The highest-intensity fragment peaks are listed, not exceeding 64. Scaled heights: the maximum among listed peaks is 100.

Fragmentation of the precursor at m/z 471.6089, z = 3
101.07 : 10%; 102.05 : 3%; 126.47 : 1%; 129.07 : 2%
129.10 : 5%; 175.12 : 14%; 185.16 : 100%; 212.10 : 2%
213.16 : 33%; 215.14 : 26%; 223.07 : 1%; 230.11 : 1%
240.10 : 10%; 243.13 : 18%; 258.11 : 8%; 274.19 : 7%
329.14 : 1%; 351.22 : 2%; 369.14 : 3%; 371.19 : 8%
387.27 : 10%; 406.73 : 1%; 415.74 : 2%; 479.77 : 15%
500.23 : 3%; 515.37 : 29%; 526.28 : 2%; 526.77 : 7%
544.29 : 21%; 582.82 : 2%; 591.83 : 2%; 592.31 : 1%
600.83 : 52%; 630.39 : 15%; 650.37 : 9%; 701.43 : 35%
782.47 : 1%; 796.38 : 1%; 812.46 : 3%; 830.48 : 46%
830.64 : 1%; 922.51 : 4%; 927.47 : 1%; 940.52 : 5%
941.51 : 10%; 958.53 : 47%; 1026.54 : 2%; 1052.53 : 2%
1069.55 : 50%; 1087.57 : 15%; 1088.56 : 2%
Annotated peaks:
| m/z | ion |
|---|---|
| 175.12 | y1+ +R |
| 274.19 | y2+ +V |
| 387.27 | y3+ +L |
| 515.37 | y4+ +K |
| 630.39 | y5+ +D |
| 701.43 | y6+ +A |
| 351.22 | y6++ |
| 830.48 | y7+ +E |
| 415.74 | y7++ |
| 958.53 | y8+ +Q |
| 479.77 | y8++ |
| 1087.57 | y9+ +E |
| 544.29 | y9++ |
| 600.83 | y10++ +L |
| 650.37 | y11++ +V |
| 213.16 | b2+ +LV |
| 1026.54 | b9+ |
| 812.46 | y7-H2O+ |
| 406.73 | y7-H2O++ |
| 940.52 | y8-H2O+ |
| 941.51 | y8-NH3+ |
| 591.83 | y10-H2O++ |
| 185.16 | a2+ |
| 215.14 | int LE-CO |
| 230.11 | int EQ-CO |
| 240.10 | int EQ-H2O |
| 243.13 | int LE |
| 258.11 | int EQ |
| 329.14 | int QEA |
| 371.19 | int LEQ |
| 500.23 | int LEQE |
| 101.07 | imm. Q |
| 102.05 | imm. E |
Best match: LVLEQEADKLVR - very strong
PTMs: none; Formula: C62H109N17O20; Monoisotopic mass: 1411.8035 Da; Error: +1.0 ppm; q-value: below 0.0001; Source protein: Uncharacterized protein (SMACR_00137, A0A8S8ZMI0); Species: Sordaria macrospora; Residues the ladder does not order: none

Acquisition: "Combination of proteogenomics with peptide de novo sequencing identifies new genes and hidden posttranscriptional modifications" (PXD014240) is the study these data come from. The sample derives from Sordaria macrospora. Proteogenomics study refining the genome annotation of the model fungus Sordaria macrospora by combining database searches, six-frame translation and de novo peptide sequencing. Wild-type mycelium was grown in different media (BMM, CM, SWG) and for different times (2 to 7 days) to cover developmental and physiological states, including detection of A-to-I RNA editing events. Conditions of this sample: strain: R19027 (wild type); genotype: wild type; genome: PRJNA391581; material: mycelium; time: 7 days; medium: BMM liquid medium; method: trypsin digestion, pH 8. Proteins were digested with trypsin.